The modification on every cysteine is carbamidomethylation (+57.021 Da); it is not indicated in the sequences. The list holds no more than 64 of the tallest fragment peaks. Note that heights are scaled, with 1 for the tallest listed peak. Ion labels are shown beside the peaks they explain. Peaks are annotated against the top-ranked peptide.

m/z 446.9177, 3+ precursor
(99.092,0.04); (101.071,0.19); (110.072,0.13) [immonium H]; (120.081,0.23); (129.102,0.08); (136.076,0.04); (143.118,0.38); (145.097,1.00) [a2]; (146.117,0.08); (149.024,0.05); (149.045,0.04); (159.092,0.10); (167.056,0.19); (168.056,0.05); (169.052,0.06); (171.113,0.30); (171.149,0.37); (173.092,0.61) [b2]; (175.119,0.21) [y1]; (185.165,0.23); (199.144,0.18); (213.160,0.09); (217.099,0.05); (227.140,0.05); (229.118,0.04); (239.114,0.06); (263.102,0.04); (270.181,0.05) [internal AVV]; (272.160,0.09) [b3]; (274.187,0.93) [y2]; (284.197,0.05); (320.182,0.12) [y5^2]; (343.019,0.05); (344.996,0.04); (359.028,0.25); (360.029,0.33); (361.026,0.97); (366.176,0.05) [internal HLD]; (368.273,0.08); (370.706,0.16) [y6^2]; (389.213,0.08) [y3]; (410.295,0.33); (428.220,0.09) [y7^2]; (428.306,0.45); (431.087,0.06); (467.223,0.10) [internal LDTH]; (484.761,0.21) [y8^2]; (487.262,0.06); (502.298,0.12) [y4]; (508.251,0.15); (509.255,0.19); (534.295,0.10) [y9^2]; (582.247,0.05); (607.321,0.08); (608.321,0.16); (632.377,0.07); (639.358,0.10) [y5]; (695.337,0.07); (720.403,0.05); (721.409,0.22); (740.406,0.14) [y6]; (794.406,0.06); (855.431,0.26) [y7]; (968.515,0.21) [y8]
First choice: TAVVLDTHLDVR, probability 0.99
Modified residues: none
Formula: C58H99N17O19
Calculated mass: 1337.7303 Da
Precursor error: +0.7 ppm
Intensity explained: 41%
Bond coverage: 10 of 11
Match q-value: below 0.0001
Protein match: Uncharacterized protein (MXAN_1916, Q1DB13)
Observed mass: 1337.731 Da
Probable second peptide in the scan: AVLVGFER (2+), giving 171.113 b2, 284.197 b3, 508.251 y4, 607.321 y5, 720.403 y6

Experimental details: The sample was obtained from Myxococcus xanthus DK 1622. Sample details: strain: DK1622 derivative. Protease: trypsin. Spectrometer: Q Exactive.